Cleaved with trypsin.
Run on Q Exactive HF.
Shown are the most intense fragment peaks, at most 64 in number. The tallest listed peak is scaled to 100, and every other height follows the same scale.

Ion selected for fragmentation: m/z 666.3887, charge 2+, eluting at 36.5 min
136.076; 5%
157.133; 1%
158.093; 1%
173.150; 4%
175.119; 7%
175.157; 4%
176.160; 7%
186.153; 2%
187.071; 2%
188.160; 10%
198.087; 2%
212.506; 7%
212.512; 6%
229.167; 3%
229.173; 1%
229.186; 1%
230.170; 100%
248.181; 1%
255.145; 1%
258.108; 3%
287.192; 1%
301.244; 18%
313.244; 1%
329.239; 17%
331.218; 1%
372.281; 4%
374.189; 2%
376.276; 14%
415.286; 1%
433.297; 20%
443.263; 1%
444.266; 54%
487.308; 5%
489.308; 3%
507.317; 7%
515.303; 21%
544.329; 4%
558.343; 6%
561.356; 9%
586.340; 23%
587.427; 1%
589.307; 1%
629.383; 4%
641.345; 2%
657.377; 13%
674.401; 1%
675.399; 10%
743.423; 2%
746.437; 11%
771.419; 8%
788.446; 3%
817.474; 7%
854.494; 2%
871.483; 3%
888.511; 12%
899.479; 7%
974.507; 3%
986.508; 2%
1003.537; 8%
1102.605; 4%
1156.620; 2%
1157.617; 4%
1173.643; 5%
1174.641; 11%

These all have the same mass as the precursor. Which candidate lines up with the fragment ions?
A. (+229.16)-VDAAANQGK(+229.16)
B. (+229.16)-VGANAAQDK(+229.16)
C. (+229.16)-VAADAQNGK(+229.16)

Choose A, (+229.16)-VDAAANQGK(+229.16). Matched b and y ions per candidate: 15 for A, 3 for B and 9 for C.

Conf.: 99%
Peaks accounted for:
230.170 → intact tag
444.266 → b2
586.340 → b4
515.303 → b3
433.297 → y2
301.244 → a1
329.239 → b1
376.276 → y1
657.377 → b5
888.511 → y7
746.437 → y5
675.399 → y4
561.356 → y3
771.419 → b6
1003.537 → y8
899.479 → b7
817.474 → y6
558.343 → a4
487.308 → a3
629.383 → a5
544.329 → y3-17
871.483 → y7-17
258.108 → DAA internal
187.071 → DA internal
743.423 → a6
986.508 → y8-17
415.286 → y2-18